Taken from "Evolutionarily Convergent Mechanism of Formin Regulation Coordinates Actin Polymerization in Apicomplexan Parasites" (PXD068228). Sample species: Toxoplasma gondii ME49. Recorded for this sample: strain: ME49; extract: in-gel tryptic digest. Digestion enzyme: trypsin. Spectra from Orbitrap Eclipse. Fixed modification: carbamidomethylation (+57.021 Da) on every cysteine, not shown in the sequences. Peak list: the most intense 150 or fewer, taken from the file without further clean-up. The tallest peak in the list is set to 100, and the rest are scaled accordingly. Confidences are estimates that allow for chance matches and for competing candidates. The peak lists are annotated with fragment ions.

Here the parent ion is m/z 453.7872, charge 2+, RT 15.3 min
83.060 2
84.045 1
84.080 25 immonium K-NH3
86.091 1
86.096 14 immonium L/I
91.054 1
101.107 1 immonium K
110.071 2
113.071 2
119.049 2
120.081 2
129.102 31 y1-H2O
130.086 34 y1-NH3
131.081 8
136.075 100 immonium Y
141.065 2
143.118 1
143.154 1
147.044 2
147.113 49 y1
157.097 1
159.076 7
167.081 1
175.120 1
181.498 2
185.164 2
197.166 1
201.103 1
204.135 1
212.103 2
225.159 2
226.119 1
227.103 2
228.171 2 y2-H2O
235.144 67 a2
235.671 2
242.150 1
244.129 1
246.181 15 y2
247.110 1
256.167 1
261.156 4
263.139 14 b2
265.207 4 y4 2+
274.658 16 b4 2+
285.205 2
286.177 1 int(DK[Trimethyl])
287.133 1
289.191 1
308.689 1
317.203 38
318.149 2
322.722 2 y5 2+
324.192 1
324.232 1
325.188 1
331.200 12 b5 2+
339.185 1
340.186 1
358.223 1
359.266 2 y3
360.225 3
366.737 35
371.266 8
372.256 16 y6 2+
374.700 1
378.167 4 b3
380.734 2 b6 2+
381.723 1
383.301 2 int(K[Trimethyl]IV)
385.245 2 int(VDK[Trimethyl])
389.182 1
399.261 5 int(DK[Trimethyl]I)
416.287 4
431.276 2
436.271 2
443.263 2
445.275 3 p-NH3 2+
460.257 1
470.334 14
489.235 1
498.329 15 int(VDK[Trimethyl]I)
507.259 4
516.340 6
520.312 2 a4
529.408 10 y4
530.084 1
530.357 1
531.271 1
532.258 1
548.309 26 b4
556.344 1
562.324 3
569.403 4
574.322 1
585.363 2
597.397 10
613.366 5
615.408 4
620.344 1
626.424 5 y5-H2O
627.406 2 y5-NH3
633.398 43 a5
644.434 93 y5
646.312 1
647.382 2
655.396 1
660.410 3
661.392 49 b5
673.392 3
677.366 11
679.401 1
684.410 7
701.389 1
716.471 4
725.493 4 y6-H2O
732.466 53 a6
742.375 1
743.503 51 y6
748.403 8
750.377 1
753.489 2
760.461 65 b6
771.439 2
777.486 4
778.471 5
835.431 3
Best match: YVDK[Trimethyl]IVK [0.90]
Molecular formula: C44H75N9O11
Calculated monoisotopic mass: 905.5586 Da
Intensity explained: 75%
Bonds covered: 6 of 6
Protein's organism: Toxoplasma gondii